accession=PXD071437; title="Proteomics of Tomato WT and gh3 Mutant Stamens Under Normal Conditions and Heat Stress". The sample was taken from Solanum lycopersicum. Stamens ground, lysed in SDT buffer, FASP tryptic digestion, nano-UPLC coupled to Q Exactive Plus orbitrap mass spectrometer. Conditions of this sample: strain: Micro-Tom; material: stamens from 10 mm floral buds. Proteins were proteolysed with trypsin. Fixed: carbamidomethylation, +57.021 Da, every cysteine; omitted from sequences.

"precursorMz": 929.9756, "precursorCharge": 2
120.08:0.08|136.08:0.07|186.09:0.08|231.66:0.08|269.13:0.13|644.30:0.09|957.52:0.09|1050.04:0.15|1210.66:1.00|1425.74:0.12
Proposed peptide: ANTFNTPGVVENAHFLK
Match confidence: 90%
Precursor error: -0.4 ppm
Share of listed intensity explained: 79%
From protein: NADH:ubiquinone reductase (non-electrogenic) (A0A3Q7HCS1)
Position in protein: 689-705
Organism: Solanum lycopersicum
Order not fixed by the main ion series: A1-N2, T3-F4, N5-T6, P7-V9, V10-K17
Annotation: 120.08 Imm-F | 186.09 b2 | 269.13 b3-H2O | 957.52 y8 | 1210.66 y11 | 1425.74 y13